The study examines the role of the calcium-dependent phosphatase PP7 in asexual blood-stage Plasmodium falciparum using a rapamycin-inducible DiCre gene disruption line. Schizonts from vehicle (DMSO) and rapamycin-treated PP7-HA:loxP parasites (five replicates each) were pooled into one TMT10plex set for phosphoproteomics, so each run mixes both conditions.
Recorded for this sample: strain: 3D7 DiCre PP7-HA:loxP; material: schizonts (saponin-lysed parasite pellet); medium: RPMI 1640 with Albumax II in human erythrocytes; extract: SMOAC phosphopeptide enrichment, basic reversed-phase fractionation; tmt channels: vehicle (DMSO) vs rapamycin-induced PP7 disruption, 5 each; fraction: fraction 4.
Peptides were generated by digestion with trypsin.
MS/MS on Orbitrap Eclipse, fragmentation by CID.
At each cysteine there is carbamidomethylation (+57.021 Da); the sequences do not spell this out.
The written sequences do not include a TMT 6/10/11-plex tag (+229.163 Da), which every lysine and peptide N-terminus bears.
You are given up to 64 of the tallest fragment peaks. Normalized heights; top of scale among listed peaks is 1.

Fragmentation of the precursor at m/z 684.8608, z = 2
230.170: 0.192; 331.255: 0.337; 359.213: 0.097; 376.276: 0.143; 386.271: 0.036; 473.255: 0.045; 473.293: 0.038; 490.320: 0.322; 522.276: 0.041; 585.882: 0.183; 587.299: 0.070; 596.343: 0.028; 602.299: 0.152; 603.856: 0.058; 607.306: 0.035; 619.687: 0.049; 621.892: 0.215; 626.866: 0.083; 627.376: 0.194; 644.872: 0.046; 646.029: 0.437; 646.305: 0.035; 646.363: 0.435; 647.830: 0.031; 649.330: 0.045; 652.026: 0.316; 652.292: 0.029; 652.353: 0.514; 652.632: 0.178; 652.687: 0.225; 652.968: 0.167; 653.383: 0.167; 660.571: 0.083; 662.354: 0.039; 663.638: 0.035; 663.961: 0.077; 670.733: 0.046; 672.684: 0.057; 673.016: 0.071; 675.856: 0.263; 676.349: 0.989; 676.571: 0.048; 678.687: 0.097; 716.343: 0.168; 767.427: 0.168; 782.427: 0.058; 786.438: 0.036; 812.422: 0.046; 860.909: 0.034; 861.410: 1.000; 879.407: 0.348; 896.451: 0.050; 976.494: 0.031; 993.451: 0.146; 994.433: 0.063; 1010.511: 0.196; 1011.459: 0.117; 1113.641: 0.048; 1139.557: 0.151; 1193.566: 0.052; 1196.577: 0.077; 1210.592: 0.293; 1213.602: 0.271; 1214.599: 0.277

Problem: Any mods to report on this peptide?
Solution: Negative.

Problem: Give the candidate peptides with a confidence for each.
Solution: ENNEYNK
Conf.: 0.99

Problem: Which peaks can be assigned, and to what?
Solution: 230.17 (intact tag), 359.21 (b1), 376.28 (y1), 473.26 (b2), 473.29 (y2-NH3), 490.32 (y2), 587.30 (b3), 653.38 (y3), 675.86 (precursor-H2O++), 676.35 (precursor-NH3++), 716.34 (b4), 782.43 (y4), 879.41 (b5), 993.45 (b6), 1010.51 (y6)

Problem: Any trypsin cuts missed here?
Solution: Zero.

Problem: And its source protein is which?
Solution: Cation transporting P-ATPase (PF3D7_0504000, Q8I461), residues 1091 to 1097; it is shared, with other genes numbering 1.